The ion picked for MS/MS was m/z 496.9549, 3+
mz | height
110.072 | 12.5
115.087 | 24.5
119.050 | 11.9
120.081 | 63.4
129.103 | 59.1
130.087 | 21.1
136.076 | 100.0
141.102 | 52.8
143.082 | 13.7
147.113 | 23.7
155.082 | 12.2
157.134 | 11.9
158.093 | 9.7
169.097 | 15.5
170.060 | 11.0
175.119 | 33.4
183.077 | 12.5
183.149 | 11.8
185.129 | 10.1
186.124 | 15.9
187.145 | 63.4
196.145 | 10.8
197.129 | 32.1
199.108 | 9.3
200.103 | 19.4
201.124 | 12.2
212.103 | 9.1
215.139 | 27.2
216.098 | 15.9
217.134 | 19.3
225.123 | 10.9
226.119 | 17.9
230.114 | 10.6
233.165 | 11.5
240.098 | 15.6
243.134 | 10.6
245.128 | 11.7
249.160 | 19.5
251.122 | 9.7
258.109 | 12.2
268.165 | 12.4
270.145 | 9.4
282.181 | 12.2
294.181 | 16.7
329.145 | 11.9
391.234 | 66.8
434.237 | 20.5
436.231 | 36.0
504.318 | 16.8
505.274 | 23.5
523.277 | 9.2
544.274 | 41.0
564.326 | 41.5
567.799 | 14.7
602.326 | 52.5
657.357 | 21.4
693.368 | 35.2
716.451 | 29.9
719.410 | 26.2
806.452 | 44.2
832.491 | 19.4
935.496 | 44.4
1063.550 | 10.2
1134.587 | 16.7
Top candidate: K(cam)TQEILSQLPFK
Probability: 55%
Close rivals: (cam)-KTQEILSQLPFK (35%)
Localization is not certain.
Protein's organism: Mus musculus | Neutral mass: 1487.843 Da
Peak identities under the best match:
m/z 391.234: y3
m/z 120.081: F immonium
m/z 129.103: y1-H2O
m/z 544.274: b4
m/z 719.410: y6
m/z 147.113: y1
m/z 657.357: b5
m/z 130.087: y1-NH3
m/z 832.491: y7
m/z 504.318: y4
m/z 294.181: y2
m/z 270.145: b2-NH3

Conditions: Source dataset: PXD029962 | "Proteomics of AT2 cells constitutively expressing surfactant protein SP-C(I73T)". organism=Mus musculus. Sample conditions: strain: C57BL/6J; material: isolated lung alveolar type 2 cells; genotype: Sftpc I73T knock-in (I73T/CreERT). Digestion enzyme: trypsin. Fragment spectra were generated by HCD and measured on Q Exactive HF.